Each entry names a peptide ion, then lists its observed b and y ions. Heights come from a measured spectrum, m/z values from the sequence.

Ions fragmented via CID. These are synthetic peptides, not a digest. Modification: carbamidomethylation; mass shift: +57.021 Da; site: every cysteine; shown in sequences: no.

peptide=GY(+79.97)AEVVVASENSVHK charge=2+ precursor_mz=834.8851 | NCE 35
284.172	5	y2+
301.058	12	b2+
372.096	15	b3+
383.240	4	y3+
400.698	2	y7++
470.272	7	y4+
485.751	18	y9++
501.138	19	b4+
535.285	1	y10++
584.315	11	y5+
584.820	3	y11++
600.207	34	b5+
649.341	9	y12++
684.859	18	y13++
699.275	44	b6+
713.358	31	y6+
761.832	10	b14++
798.343	76	b7+
800.390	59	y7+
806.374	16	y14++
869.380	20	b8+
871.427	100	y8+
956.412	5	b9+
970.495	92	y9+
1069.564	76	y10+
1085.455	3	b10+
1168.632	19	y11+
1199.498	4	b11+
1286.530	3	b12+
1297.675	8	y12+
1368.712	1	y13+
1385.599	3	b13+
1522.657	10	b14+

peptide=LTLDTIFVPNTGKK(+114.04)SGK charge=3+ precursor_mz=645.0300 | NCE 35
215.139	13	b2+
328.223	1	b3+
359.714	1	y6++
443.250	9	b4+
515.786	89	y9++
533.304	1	y4+
544.298	10	b5+
565.320	31	y10++
638.854	50	y11++
657.382	7	b6+
695.396	52	y12++
700.893	1	b13++
718.421	2	y6+
745.920	28	y13++
803.433	84	y14++
804.450	20	b7+
819.468	1	y7+
859.975	100	y15++
893.989	12	b16++
903.519	5	b8+
910.499	18	y16++
1030.564	5	y9+

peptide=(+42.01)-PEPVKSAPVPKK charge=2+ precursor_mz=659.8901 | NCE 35
269.113	5	b2+
275.208	3	y2+
366.166	4	b3+
372.261	65	y3+
376.203	2	b7++
427.777	7	y8++
465.234	11	b4+
471.329	1	y4+
477.311	1	y9++
522.790	1	b10++
525.837	100	y10++
568.382	15	y5+
639.419	10	y6+
680.361	36	b6+
726.451	34	y7+
751.398	14	b7+
848.451	1	b8+
854.546	20	y8+
947.520	37	b9+
953.614	4	y9+
1044.572	2	b10+
1050.667	27	y10+
1172.667	18	b11+
1179.710	3	y11+

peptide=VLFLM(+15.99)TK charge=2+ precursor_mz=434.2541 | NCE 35
213.160	30	b2+
328.178	3	y5++
360.228	4	b3+
384.720	2	y6++
395.196	3	y3+
473.312	1	b4+
508.280	10	y4+
655.348	100	y5+
768.432	4	y6+

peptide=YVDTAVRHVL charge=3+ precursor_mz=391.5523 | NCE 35
231.170	1	y2+
263.139	13	b2+
347.722	4	y6++
368.229	1	y3+
378.166	3	b3+
398.245	4	y7++
455.759	100	y8++
471.743	7	b8++
505.293	24	y9++
521.277	8	b9++
524.330	2	y4+

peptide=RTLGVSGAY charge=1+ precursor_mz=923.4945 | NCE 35
310.140	1	y3+
371.240	6	b3+
428.262	12	b4+
496.240	2	y5+
527.330	13	b5+
553.262	4	y6+
614.362	17	b6+
666.346	1	y7+
671.383	38	b7+
742.421	100	b8+
767.393	14	y8+

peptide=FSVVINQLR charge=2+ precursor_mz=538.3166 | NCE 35
175.119	7	y1+
235.108	11	b2+
288.203	16	y2+
334.176	15	b3+
371.732	1	y6++
416.262	11	y3+
421.266	25	y7++
433.245	31	b4+
464.782	2	y8++
530.305	68	y4+
546.329	6	b5+
643.389	100	y5+
660.372	3	b6+
742.457	73	y6+
788.430	6	b7+
841.525	26	y7+
901.514	5	b8+
928.557	3	y8+

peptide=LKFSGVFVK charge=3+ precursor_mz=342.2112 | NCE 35
121.597	2	b2++
246.181	10	y2+
316.692	16	b6++
390.226	2	b7++
392.224	12	y7++
393.250	100	y3+
456.271	60	y8++
476.287	3	b4+
492.318	7	y4+
533.308	19	b5+
549.340	5	y5+
632.377	14	b6+
636.372	1	y6+

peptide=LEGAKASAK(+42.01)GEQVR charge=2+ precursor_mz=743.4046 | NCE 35
243.134	3	b2+
274.187	2	y2+
300.155	12	b3+
329.182	3	b7++
371.193	8	b4+
402.246	11	y3+
415.230	69	y7++
499.287	8	b5+
531.289	4	y4+
558.312	23	y10++
570.325	17	b6+
588.310	32	y5+
593.831	7	y11++
622.341	66	y12++
656.349	3	b13++
657.357	8	b7+
686.863	9	y13++
728.394	9	b8+
758.416	24	y6+
829.453	26	y7+
898.499	17	b9+
916.485	84	y8+
955.521	2	b10+
987.522	100	y9+
1084.563	7	b11+
1115.617	15	y10+
1186.654	1	y11+
1212.622	2	b12+
1243.675	5	y12+
1311.690	6	b13+

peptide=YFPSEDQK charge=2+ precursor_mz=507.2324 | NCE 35
275.171	2	y2+
311.139	34	b2+
352.167	27	y6++
606.273	2	y5+
703.326	100	y6+
739.293	2	b6+

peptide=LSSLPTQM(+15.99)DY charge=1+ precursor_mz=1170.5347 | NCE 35
444.144	1	y3+
572.202	4	y4+
673.250	2	y5+
727.398	3	b7+
770.303	100	y6+
874.434	2	b8+
883.387	12	y7+
970.419	6	y8+
989.461	9	b9+

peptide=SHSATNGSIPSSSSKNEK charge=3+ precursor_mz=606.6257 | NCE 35
195.603	1	y3++
225.098	14	b2+
276.155	2	y2+
312.130	2	b3+
371.659	1	b8++
383.167	1	b4+
390.198	3	y3+
428.201	2	b9++
482.241	100	y9++
484.215	2	b5+
518.293	1	y4+
538.783	6	y10++
582.299	2	y11++
598.258	6	b6+
655.279	2	b7+
667.831	4	y13++
692.357	3	y6+
714.839	2	b15++
718.355	8	y14++
742.311	12	b8+
753.873	35	y15++
779.389	5	y7+
797.389	86	y16++
836.382	2	b17++
855.396	20	b9+
866.421	5	y8+
963.474	52	y9+

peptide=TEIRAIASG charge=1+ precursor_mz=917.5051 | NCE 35
344.182	1	b3+
500.283	5	b4+
571.320	2	b5+
684.404	2	b6+
687.415	100	y7+
755.441	1	b7+
842.473	4	b8+